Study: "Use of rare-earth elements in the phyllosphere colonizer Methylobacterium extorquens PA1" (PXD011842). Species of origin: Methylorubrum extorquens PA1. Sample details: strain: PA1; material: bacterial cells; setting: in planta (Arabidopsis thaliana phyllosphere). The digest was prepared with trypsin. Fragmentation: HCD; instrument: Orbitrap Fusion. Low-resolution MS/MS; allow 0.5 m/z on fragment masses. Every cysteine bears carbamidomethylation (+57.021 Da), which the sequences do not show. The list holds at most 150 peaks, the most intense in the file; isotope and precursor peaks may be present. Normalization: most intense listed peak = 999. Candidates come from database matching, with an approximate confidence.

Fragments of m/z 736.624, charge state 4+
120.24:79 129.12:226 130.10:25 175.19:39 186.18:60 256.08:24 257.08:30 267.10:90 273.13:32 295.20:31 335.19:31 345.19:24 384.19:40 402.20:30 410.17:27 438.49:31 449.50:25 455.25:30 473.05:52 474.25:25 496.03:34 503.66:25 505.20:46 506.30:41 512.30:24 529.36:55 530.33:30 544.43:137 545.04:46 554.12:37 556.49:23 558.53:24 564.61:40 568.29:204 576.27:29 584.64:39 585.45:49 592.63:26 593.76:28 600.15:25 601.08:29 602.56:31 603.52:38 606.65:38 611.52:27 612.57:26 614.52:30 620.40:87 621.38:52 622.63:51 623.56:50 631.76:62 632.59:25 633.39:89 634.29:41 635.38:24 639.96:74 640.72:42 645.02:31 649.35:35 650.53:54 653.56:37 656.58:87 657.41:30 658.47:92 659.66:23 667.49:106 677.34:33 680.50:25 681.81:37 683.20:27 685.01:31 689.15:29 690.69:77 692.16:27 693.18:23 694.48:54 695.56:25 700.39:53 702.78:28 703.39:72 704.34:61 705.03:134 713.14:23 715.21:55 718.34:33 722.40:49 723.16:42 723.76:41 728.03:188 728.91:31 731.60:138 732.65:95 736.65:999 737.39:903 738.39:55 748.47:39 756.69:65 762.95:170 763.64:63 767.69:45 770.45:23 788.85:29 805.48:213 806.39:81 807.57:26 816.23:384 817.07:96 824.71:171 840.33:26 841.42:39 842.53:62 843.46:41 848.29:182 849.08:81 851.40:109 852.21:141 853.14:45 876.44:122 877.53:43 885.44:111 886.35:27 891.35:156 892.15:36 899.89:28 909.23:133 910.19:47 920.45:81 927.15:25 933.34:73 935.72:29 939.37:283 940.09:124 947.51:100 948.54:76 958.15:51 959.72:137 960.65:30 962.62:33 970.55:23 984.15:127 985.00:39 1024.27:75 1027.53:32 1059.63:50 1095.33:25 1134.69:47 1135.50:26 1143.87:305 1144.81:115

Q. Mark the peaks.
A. 620.40: y5, 816.23: y14++, 544.43: y14+++, 851.40: y15++ +A, 568.29: y15+++, 909.23: y16++ +D, 959.72: y17++ +T, 1024.27: y18++ +E, 1059.63: y19++ +A, 1143.87: y21++ +PA, 762.95: y21+++, 805.48: y22+++ +K, 824.71: y23+++ +G, 848.29: y24+++ +A, 891.35: y25+++ +E, 939.37: y27+++ +GS, 186.18: b3 +GAG, 273.13: b4 +S, 402.20: b5 +E, 384.19: b5-H2O, 455.25: b6-H2O, 512.30: b7-H2O, 129.12: b2 or y1-H2O, 120.24: imm(F)

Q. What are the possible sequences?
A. GAGSEAGKPAAETDAPQHRPAPNIPQFTK
Estimated confidence: 0.99